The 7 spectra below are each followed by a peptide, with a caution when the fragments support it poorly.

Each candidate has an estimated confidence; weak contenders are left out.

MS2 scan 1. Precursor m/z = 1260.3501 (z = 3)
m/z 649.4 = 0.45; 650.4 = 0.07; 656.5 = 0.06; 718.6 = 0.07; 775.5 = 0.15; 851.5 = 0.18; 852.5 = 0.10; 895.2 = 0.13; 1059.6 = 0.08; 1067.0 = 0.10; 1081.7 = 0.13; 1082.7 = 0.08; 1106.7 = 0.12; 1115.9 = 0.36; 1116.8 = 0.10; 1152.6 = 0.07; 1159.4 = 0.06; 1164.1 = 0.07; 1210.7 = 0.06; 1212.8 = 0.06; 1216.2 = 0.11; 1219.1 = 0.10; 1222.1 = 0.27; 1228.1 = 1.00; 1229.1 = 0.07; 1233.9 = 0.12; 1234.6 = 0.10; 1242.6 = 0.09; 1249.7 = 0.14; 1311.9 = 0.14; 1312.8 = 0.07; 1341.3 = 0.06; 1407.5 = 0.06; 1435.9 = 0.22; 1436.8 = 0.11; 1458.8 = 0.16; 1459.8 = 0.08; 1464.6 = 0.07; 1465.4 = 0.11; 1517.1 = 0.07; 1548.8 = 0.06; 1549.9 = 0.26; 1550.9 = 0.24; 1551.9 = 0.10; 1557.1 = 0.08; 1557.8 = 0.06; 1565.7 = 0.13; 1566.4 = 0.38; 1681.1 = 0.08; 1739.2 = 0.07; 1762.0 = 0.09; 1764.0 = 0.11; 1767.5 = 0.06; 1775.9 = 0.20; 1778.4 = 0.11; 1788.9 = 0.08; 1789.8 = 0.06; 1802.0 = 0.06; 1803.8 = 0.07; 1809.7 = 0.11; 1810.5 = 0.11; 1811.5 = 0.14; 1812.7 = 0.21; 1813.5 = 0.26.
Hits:
1. [TMTpro]-NK[TMTpro]PTSLWNPTY[Phospho]GSWFTEK[TMTpro]PTK[TMTpro] (likely)
2. [TMTpro]-NK[TMTpro]PTSLWNPT[Phospho]YGSWFTEK[TMTpro]PTK[TMTpro] (long shot)
3. [TMTpro]-NK[TMTpro]PTSLWNPTYGS[Phospho]WFTEK[TMTpro]PTK[TMTpro] (long shot)
Species: Homo sapiens
Ions assigned for the first candidate:
m/z 649.4: y3
m/z 650.4: y3 isotope
m/z 656.5: y6++
m/z 718.6: b7++
m/z 775.5: b8++
m/z 851.5: b2
m/z 852.5: b2 isotope
m/z 895.2: y10++
m/z 1067.0: y12++
m/z 1081.7: y4
m/z 1082.7: y4 isotope
m/z 1106.7: y13-H2O++
m/z 1115.9: y13++
m/z 1210.7: y5
m/z 1234.6: b15++
m/z 1249.7: b6
m/z 1311.9: y6
m/z 1312.8: y6 isotope
m/z 1435.9: b7
m/z 1436.8: b7 isotope
m/z 1458.8: y7
m/z 1459.8: y7 isotope
m/z 1464.6: y19++
m/z 1549.9: b8
m/z 1550.9: b8 isotope
m/z 1565.7: b18++
m/z 1681.1: y20++
m/z 1788.9: y10
m/z 1789.8: y10 isotope

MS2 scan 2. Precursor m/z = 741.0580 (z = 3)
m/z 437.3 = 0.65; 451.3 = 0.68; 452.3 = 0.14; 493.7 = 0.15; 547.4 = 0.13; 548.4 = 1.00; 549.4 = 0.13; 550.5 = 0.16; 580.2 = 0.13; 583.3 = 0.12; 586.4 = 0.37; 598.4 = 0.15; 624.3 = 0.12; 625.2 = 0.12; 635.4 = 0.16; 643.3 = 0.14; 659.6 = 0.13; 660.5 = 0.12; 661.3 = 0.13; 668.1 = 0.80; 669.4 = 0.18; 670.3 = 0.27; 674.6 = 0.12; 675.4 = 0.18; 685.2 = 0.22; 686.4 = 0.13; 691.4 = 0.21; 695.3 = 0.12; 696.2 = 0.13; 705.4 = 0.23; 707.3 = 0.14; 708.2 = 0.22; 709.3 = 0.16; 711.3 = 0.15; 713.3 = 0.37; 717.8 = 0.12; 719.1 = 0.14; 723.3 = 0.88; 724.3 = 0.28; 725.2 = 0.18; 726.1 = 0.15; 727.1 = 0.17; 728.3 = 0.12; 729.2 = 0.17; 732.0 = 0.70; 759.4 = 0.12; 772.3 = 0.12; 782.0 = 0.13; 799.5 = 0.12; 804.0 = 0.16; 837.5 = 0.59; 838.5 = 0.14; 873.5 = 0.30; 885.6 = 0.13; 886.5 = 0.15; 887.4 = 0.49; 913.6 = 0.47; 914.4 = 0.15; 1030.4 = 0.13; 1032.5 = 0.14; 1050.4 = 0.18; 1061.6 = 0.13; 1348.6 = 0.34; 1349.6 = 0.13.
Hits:
1. AEESIEDIYANIPDLPK[TMTpro] (near certain)
Modified residues: a TMTpro tag on K17; Elemental formula: C93[13C]7H158N20[15N]2O34; Species: Homo sapiens
Ions assigned:
m/z 437.3: y5++
m/z 451.3: y1
m/z 452.3: y1 isotope
m/z 548.4: y2
m/z 549.4: y2 isotope
m/z 586.4: y8++
m/z 661.3: y3
m/z 668.1: y9++
m/z 723.3: b13++
m/z 759.4: y4-NH3
m/z 782.0: y11++
m/z 837.5: b15++
m/z 873.5: y5
m/z 887.4: b8
m/z 1050.4: b9
m/z 1348.6: b12
m/z 1349.6: b12 isotope

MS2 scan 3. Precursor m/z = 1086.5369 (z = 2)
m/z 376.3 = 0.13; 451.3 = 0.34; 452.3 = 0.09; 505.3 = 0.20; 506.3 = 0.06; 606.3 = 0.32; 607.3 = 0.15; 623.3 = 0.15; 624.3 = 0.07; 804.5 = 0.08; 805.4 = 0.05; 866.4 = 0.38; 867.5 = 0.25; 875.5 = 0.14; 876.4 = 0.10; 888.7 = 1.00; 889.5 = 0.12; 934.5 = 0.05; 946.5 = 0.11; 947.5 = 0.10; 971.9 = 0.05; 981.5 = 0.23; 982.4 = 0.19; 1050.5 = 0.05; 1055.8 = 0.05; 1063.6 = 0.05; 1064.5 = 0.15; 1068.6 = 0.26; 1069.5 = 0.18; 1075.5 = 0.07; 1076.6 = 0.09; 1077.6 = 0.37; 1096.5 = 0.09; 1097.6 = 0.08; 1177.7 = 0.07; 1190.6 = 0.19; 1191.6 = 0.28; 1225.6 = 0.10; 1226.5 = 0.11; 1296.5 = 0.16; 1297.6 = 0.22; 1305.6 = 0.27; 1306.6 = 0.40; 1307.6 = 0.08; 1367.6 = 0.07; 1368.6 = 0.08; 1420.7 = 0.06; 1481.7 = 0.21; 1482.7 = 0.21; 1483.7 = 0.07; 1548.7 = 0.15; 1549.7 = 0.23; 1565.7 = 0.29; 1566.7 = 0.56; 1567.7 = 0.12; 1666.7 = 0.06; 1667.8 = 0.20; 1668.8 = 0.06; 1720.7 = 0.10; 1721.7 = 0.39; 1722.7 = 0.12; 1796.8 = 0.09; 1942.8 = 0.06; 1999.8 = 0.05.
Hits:
1. [TMTpro]-AETPTAAEDDNEGDK[TMTpro] picked at isotope +1 (near certain)
Modified residues: a TMTpro tag on the N-terminus and a TMTpro tag on K15; Elemental formula: C77[13C]14H145N19[15N]4O37; Species: Homo sapiens
Ions assigned:
m/z 376.3: b1
m/z 451.3: y1
m/z 452.3: y1 isotope
m/z 505.3: b2
m/z 506.3: b2 isotope
m/z 606.3: b3
m/z 607.3: b3 isotope
m/z 623.3: y3
m/z 624.3: y3 isotope
m/z 804.5: b5
m/z 805.4: b5 isotope
m/z 866.4: y5
m/z 867.5: y5 isotope
m/z 875.5: b6
m/z 946.5: b7
m/z 981.5: y6
m/z 1075.5: b8
m/z 1096.5: y7
m/z 1190.6: b9
m/z 1225.6: y8
m/z 1296.5: y9
m/z 1305.6: b10
m/z 1367.6: y10
m/z 1548.7: b12
m/z 1565.7: y12
m/z 1666.7: y13
m/z 1720.7: b14

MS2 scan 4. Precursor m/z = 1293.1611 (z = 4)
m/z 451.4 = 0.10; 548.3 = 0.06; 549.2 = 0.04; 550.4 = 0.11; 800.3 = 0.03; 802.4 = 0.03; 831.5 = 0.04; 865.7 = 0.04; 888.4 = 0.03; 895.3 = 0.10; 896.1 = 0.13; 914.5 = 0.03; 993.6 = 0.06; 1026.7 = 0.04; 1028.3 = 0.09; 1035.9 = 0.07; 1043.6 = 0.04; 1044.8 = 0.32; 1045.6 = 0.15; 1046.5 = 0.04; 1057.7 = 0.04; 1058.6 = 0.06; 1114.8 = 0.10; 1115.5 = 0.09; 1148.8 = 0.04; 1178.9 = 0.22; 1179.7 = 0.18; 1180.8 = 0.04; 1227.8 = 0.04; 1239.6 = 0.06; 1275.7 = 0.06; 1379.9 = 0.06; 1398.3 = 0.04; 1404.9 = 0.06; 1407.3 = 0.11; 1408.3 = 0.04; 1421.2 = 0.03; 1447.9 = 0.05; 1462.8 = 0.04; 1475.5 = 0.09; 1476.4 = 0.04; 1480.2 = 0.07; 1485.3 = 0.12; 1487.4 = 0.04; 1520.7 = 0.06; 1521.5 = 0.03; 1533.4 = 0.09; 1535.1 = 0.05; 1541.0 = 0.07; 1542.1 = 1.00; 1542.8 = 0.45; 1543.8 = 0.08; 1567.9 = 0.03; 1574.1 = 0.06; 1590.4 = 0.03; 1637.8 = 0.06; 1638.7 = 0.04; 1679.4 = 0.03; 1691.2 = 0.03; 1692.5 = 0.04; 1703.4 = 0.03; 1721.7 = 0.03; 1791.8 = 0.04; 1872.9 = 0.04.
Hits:
1. [TMTpro]-K[TMTpro]QPPGSEEAAGEPVQN[Deamidated]GAPEEEQLPPESSYSLLAENSYVK[TMTpro] (likely)
Ions assigned:
m/z 451.4: y1
m/z 550.4: y2
m/z 865.7: b2
m/z 895.3: b12++
m/z 914.5: y5
m/z 993.6: b14++
m/z 1043.6: y6
m/z 1044.8: y16++
m/z 1057.7: b15++
m/z 1114.8: y7
m/z 1115.5: b16++
m/z 1178.9: b18++
m/z 1227.8: y8
m/z 1398.3: y22-H2O++
m/z 1407.3: y22++
m/z 1421.2: b22++
m/z 1485.3: b23++
m/z 1542.1: b24++
m/z 1590.4: b25++
m/z 1691.2: y28++
m/z 1703.4: b27++

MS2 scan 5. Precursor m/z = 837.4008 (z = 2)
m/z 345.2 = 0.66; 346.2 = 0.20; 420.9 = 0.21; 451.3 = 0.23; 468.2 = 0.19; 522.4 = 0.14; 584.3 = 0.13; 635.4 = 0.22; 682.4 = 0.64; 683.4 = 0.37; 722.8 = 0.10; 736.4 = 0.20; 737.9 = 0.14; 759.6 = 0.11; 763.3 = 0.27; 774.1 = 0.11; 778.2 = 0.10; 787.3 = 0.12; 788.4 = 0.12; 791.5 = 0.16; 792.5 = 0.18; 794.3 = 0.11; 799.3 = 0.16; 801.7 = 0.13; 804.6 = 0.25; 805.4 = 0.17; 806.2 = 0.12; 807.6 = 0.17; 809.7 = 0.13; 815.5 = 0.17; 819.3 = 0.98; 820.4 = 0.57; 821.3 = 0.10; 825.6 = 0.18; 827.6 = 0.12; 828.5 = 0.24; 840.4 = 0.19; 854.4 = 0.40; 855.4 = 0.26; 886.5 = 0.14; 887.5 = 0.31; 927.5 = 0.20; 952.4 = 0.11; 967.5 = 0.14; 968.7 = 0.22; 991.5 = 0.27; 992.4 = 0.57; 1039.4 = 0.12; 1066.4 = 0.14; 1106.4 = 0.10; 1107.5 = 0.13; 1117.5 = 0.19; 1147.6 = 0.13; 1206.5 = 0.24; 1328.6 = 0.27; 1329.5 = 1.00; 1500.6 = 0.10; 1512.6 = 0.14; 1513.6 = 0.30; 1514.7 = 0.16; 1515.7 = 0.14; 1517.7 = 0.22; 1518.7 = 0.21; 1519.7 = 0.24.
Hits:
1. [TMTpro]-YVDGDLC[Methylthio]PDGIR picked at isotope +1 (very likely)
Modified residues: a TMTpro tag on the N-terminus and methylthio (MMTS) blocking on C7; Elemental formula: C65[13C]7H114N16[15N]2O23S2; Species: Homo sapiens
Ions assigned:
m/z 345.2: y3
m/z 468.2: b1
m/z 682.4: b3
m/z 683.4: b3 isotope
m/z 819.3: y7
m/z 820.4: y7 isotope
m/z 854.4: b5
m/z 855.4: b5 isotope
m/z 967.5: b6
m/z 991.5: y9
m/z 1106.4: y10
m/z 1328.6: b9

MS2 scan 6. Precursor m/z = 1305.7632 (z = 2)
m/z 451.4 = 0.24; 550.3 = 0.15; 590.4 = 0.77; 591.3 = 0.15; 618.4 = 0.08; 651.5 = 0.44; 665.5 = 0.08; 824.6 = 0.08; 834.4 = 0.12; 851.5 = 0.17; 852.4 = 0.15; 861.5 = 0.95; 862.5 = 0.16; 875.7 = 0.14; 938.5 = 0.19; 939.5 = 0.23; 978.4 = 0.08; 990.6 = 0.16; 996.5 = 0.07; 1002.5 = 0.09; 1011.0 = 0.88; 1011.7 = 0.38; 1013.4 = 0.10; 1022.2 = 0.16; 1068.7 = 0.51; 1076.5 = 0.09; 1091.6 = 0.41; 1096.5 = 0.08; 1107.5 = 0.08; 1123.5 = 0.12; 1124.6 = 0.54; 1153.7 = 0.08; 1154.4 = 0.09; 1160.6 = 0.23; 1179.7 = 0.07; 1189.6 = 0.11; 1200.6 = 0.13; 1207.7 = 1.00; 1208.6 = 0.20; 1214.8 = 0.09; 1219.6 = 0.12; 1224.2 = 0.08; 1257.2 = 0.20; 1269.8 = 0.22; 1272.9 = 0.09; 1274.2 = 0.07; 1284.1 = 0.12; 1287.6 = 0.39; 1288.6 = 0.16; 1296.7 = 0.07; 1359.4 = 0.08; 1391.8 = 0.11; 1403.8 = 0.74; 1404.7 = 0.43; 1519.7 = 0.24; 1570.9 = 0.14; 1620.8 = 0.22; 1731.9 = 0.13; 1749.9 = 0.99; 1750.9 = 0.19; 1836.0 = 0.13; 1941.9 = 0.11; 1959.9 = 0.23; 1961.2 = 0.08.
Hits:
1. [TMTpro]-GLN[Deamidated]GQK[TMTpro]PSGATEPITVK[TMTpro] (near certain)
Modified residues: a TMTpro tag on the N-terminus, deamidation on N3, a TMTpro tag on K6 and a TMTpro tag on K17; Elemental formula: C97[13C]21H199N23[15N]6O35; Species: Homo sapiens
Ions assigned:
m/z 451.4: y1
m/z 550.3: y2
m/z 590.4: b3
m/z 591.3: b3 isotope
m/z 651.5: y3
m/z 861.5: y5
m/z 862.5: y5 isotope
m/z 990.6: y6
m/z 1011.0: y14++
m/z 1068.7: y15++
m/z 1091.6: y7
m/z 1179.7: a6
m/z 1189.6: b6-H2O
m/z 1207.7: b6
m/z 1208.6: b6 isotope
m/z 1219.6: y9
m/z 1287.6: b7-NH3
m/z 1288.6: b7-NH3 isotope
m/z 1296.7: precursor-H2O++
m/z 1391.8: b8
m/z 1403.8: y11
m/z 1404.7: y11 isotope
m/z 1519.7: b10
m/z 1620.8: b11
m/z 1731.9: b12-H2O
m/z 1749.9: b12
m/z 1750.9: b12 isotope
m/z 1836.0: y12
m/z 1941.9: b14-H2O
m/z 1959.9: b14

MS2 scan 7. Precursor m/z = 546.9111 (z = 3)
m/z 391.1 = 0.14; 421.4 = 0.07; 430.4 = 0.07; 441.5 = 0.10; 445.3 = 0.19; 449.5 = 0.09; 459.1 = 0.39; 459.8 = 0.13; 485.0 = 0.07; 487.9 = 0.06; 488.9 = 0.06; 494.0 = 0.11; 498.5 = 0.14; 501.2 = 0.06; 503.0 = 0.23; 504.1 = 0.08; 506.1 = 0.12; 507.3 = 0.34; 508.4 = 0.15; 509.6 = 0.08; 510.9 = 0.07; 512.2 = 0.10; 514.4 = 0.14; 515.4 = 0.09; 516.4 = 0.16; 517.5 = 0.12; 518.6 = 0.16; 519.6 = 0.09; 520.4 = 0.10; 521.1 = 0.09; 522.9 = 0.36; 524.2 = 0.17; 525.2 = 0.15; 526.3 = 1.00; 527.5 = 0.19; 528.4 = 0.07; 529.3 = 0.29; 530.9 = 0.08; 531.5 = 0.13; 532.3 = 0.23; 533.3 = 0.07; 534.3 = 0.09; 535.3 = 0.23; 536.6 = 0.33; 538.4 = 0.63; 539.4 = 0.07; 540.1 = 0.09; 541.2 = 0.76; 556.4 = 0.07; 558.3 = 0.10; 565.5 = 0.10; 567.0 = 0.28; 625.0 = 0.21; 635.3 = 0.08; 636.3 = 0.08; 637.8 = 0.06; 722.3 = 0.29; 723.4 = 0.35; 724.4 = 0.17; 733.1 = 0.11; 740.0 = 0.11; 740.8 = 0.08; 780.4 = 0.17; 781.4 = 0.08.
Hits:
1. [TMTpro]-SDSEGHSEDSER (near certain)
Modified residues: a TMTpro tag on the N-terminus; Elemental formula: C57[13C]7H100N18[15N]2O30; Species: Homo sapiens
Ions assigned:
m/z 391.1: y3
m/z 430.4: y7++
m/z 459.1: y8++ or b6++
m/z 503.0: b7++
m/z 506.1: y4
m/z 507.3: b2
m/z 508.4: b2 isotope
m/z 541.2: precursor-H2O+++
m/z 567.0: y10++
m/z 625.0: b9++
m/z 635.3: y5
m/z 722.3: y6
m/z 723.4: b4
m/z 724.4: b4 isotope
m/z 733.1: b11++
m/z 780.4: b5
m/z 781.4: b5 isotope

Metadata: Organism: Homo sapiens. Conditions of this sample: strain: neuroblastoma cell line expressing inducible ALK-BirA*; material: cells; extract: streptavidin pull-down of biotinylated proteins. Protease: trypsin. Mass spectrometer: Orbitrap Fusion Lumos. Fragmentation method: CID. Fragment tolerance: 0.5 m/z.